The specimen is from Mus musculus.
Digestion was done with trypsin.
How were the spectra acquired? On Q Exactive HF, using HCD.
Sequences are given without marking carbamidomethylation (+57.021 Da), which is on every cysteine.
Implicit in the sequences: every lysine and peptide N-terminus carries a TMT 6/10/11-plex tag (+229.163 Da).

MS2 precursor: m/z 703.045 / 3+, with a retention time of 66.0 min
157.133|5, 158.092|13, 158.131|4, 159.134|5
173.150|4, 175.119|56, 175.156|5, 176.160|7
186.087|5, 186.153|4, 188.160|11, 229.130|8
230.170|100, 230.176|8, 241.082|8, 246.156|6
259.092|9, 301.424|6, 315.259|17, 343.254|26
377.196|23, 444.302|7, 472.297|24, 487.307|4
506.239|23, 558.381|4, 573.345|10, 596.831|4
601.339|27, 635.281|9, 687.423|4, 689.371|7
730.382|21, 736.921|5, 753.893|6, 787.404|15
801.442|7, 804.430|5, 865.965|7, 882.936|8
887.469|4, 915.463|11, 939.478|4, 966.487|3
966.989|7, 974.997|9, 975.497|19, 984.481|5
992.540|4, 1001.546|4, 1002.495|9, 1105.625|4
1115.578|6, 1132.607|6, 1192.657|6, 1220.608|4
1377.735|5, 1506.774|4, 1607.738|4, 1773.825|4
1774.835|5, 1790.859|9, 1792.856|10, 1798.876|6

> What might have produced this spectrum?
LEEEGQSLKEEMAR (very high, 99%)

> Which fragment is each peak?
{"y1+": 175.119, "y2+": 246.156, "y3+": 377.196, "y4+": 506.239, "y5+": 635.281, "y6+": 992.540, "y7+": 1105.625, "y8+": 1192.657, "y8++": 596.831, "y10+": 1377.735, "y10++": 689.371, "y11+": 1506.774, "y11++": 753.893, "y13++": 882.936, "b1+": 343.254, "b2+": 472.297, "b3+": 601.339, "b4+": 730.382, "b5+": 787.404, "b6+": 915.463, "b7+": 1002.495, "b8+": 1115.578, "b9++": 736.921, "b10++": 801.442, "b11++": 865.965, "y1-NH3+": 158.092, "y2-NH3+": 229.130, "b7-H2O+": 984.481, "a1+": 315.259, "a2+": 444.302, "a3+": 573.345, "a6+": 887.469, "int GQ": 186.087, "int EE-H2O": 241.082, "int EE": 259.092, "int KE": 487.307, "int SLK": 558.381, "int SLKE": 687.423, "whole tag": 230.170}

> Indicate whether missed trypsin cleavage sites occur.
No cut occurred after K9, so the count is 1.

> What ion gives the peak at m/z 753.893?
The annotation at m/z 753.893 is y11++, which stands for the last 11 residues (EGQSLKEEMAR), charge 2+.

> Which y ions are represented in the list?
y1, y2, y3, y4, y5, y6, y7, y8, y10, y11 and y13.